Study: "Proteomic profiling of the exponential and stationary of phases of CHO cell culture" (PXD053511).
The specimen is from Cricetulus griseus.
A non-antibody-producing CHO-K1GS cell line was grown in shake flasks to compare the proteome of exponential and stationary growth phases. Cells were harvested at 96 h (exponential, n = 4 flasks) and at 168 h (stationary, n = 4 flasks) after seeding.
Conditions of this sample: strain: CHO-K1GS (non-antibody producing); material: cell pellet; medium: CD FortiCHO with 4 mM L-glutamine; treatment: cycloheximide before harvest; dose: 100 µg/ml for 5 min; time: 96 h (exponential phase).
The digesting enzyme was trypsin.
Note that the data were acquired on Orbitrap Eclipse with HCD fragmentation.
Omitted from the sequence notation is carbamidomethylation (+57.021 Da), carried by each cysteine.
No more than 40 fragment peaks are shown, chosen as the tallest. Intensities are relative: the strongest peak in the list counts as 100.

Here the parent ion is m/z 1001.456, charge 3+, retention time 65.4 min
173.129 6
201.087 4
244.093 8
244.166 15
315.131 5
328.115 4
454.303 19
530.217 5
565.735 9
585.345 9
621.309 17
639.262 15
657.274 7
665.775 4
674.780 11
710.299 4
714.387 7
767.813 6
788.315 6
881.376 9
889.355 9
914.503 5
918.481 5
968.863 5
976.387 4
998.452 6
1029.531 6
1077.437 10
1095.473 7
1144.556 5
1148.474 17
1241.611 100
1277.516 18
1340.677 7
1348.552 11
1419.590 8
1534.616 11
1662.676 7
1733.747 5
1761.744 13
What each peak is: 201.087 (internal-AE), 244.093 (internal-DQ), 244.166 (y2), 315.131 (internal-ADQ), 328.115 (internal-PDD), 454.303 (y4), 530.217 (b9-H2O++), 565.735 (b10-H2O++), 585.345 (y5), 621.309 (y11++), 639.262 (b11++), 657.274 (internal-PDDTVE), 665.775 (b12-H2O++), 674.780 (b12++), 710.299 (b13++), 714.387 (y6), 767.813 (b14++), 881.376 (b16++), 889.355 (b7), 914.503 (y8), 976.387 (b8), 1029.531 (y9), 1077.437 (b9), 1144.556 (y10), 1148.474 (b10), 1241.611 (y11), 1277.516 (b11), 1340.677 (y12), 1348.552 (b12), 1419.590 (b13), 1534.616 (b14), 1662.676 (b15), 1733.747 (a16), 1761.744 (b16)
Peptide candidates:
- TREEEEDSTAEAADQVPDDTVEMPLPK, 99%
Modifications: none; Elemental formula: C123H196N32O53S; Theoretical neutral mass: 3001.3346 Da; Matched intensity: 92%; Bonds covered: 17 of 26